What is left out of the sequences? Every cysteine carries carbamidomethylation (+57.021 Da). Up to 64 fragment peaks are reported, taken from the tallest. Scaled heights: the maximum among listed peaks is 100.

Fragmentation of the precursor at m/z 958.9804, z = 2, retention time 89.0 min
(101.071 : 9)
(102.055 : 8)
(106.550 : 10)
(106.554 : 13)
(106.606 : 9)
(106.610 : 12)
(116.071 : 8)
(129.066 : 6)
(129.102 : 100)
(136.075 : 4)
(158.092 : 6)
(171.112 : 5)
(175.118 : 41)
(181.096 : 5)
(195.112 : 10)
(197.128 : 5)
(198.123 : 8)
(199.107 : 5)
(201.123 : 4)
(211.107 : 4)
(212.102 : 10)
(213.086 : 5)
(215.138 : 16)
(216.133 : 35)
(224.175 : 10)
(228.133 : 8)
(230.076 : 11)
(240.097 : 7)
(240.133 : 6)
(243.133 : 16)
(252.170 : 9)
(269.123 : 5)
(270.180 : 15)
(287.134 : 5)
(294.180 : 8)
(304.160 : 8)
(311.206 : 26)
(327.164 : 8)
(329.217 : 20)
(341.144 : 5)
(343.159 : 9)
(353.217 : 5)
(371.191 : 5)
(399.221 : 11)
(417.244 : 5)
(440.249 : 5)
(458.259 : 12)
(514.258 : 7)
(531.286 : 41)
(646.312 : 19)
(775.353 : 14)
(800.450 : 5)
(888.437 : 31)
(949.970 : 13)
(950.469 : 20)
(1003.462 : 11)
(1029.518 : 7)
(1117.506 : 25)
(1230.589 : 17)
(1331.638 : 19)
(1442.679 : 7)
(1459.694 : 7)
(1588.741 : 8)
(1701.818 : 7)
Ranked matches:
  SKLEQTLNDLEDNLER [firm]
PTMs: none
Calculated monoisotopic mass: 1915.9487 Da
Error: -1.3 ppm
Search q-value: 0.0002
Fragment ions:
m/z 531.286: y4
m/z 175.118: y1
m/z 216.133: b2
m/z 888.437: y7
m/z 311.206: b3-H2O
m/z 1117.506: y9
m/z 950.469: p-NH3^2+
m/z 329.217: b3
m/z 646.312: y5
m/z 1331.638: y11
m/z 1230.589: y10
m/z 215.138: int. TL
m/z 243.133: int. LE
m/z 775.353: y6
m/z 949.970: p-H2O^2+
m/z 458.259: b4
m/z 1003.462: y8
m/z 230.076: int. ND
m/z 343.159: int. LND
m/z 101.071: imm Q
m/z 1588.741: y13
m/z 304.160: y2
m/z 198.123: b2-H2O
m/z 228.133: int. LN
m/z 102.055: imm E
m/z 514.258: y4-NH3
m/z 1442.679: y12-NH3
m/z 1701.818: y14
m/z 1459.694: y12
m/z 1029.518: b9
m/z 158.092: y1-NH3
m/z 287.134: y2-NH3
m/z 417.244: y3
m/z 440.249: b4-H2O
m/z 199.107: b2-NH3
m/z 197.128: int. TL-H2O
m/z 371.191: int. LEQ
m/z 800.450: b7

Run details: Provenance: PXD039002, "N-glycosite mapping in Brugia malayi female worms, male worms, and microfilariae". Sampled organism(s): Brugia malayi. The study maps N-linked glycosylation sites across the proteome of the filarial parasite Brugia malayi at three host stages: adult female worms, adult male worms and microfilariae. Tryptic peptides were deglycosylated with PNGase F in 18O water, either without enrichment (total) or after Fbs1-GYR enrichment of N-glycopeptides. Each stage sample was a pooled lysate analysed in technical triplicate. Sample details: material: microfilariae; time: microfilariae; treatment: PNGase F deglycosylation in 18O water; extract: total tryptic peptides (no enrichment). The enzyme used for digestion was trypsin. Run on Q Exactive, fragmented with HCD.